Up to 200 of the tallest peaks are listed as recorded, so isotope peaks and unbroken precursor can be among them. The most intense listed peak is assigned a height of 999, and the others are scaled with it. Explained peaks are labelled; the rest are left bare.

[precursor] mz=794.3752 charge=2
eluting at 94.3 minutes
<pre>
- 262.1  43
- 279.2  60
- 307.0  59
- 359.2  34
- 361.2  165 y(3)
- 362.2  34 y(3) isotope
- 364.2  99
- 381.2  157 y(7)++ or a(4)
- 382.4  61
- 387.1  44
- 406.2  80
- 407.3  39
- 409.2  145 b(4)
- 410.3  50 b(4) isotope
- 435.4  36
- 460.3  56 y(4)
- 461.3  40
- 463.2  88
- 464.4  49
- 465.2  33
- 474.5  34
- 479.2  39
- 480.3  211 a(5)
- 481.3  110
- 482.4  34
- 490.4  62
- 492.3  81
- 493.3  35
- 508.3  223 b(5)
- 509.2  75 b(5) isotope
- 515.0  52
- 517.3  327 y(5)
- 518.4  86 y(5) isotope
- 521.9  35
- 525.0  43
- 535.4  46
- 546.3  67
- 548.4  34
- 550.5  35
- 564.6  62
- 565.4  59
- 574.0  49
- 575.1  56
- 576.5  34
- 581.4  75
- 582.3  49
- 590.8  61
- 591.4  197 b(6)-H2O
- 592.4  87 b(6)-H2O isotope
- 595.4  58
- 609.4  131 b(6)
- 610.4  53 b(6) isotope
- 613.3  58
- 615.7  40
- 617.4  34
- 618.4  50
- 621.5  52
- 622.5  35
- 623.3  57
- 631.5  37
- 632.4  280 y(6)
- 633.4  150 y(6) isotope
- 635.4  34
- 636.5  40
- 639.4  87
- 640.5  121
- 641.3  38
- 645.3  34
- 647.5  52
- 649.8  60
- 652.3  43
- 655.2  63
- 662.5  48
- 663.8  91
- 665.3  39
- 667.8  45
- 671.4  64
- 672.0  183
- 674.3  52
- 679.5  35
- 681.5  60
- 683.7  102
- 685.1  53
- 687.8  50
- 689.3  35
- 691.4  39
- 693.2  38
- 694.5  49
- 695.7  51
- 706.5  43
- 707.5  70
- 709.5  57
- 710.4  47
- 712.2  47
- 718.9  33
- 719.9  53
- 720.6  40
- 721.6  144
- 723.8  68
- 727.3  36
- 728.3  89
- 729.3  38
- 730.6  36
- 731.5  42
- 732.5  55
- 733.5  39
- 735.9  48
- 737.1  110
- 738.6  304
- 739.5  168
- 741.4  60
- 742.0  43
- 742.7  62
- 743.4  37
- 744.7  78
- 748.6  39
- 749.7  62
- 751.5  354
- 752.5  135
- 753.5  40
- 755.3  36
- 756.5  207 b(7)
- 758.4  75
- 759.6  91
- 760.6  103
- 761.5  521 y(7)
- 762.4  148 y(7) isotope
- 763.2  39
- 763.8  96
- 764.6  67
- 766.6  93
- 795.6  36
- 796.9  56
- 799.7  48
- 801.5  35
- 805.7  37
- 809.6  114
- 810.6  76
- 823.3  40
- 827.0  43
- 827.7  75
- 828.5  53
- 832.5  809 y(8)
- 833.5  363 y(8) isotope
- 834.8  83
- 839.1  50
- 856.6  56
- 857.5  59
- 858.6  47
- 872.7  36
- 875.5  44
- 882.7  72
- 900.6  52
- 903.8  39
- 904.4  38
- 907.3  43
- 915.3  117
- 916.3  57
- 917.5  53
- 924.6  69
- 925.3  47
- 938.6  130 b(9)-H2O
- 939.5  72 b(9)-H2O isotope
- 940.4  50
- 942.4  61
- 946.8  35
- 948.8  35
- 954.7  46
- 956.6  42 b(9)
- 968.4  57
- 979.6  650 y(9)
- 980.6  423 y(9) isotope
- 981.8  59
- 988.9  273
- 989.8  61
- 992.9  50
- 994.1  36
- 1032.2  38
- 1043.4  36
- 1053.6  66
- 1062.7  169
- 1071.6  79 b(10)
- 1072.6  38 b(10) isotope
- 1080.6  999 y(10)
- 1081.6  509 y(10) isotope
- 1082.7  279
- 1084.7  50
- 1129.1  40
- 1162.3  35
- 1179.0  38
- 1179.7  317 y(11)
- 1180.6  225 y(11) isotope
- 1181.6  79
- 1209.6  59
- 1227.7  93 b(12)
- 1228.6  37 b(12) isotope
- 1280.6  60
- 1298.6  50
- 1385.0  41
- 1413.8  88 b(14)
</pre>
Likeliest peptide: GFGFVTFAEDGVADR
Probability correct: 99%
Mods: none | Molecular formula: C72H102N18O23 | Calculated monoisotopic mass: 1586.7365 Da | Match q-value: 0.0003 | Residues the ladder does not order: G1-F4, A13-D14

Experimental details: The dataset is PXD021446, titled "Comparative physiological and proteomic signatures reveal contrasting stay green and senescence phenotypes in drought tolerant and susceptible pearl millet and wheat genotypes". Species in the dataset: Triticum aestivum and [Pennisetum] glaucum subsp. monodii. Recorded for this sample: extract: total protein, SDS-PAGE pre-fractionated, in-gel tryptic digest. Digestion: trypsin. MS2 spectra: CID, acquired on LTQ Orbitrap Elite. Fragment m/z values are accurate only to about 0.5.